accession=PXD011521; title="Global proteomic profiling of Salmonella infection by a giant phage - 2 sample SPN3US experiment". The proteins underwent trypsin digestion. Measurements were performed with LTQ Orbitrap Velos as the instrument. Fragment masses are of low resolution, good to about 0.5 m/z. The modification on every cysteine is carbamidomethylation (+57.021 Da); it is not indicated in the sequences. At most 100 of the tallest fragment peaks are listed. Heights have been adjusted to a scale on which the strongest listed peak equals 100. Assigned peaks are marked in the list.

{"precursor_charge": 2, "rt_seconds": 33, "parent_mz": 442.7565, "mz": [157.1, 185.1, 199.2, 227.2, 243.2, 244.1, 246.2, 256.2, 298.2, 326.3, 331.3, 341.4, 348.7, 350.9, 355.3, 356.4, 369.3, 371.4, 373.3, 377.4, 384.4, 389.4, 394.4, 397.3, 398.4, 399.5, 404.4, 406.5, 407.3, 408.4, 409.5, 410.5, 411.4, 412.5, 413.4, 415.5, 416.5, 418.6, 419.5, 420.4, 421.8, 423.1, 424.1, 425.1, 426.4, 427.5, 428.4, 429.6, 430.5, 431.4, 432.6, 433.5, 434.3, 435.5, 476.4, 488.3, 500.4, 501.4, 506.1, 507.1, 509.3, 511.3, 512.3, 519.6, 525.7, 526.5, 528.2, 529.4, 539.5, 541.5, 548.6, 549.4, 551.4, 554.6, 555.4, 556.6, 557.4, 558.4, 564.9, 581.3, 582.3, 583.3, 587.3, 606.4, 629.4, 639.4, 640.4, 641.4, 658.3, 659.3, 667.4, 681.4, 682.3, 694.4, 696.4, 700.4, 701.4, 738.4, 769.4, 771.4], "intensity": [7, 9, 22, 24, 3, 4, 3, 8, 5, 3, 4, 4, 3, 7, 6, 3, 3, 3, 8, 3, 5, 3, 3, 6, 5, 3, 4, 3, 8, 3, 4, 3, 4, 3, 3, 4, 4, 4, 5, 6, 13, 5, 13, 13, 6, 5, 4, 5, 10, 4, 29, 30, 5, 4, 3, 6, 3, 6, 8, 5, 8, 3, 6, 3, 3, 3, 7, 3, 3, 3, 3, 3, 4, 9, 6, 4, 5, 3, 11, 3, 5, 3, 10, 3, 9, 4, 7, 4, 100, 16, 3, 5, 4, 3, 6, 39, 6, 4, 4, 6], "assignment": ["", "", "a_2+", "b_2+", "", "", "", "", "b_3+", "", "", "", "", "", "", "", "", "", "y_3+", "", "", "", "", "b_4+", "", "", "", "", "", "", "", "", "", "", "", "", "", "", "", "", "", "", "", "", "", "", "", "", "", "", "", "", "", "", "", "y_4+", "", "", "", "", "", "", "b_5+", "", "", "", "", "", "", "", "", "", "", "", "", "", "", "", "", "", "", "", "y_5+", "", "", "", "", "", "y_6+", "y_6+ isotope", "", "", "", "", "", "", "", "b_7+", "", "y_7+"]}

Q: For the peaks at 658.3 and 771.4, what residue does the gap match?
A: The interval measures 113.1 and matches leucine or isoleucine (L/I), residue mass 113.1.

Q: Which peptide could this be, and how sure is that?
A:
#1 ILAVDPEK	99%

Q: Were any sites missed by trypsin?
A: Missed sites: 0.

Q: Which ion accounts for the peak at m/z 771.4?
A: The ion y_7+ gives the peak at m/z 771.4; it corresponds to the last 7 residues (LAVDPEK), charge 1+.

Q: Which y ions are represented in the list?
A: y3, y4, y5, y6 and y7.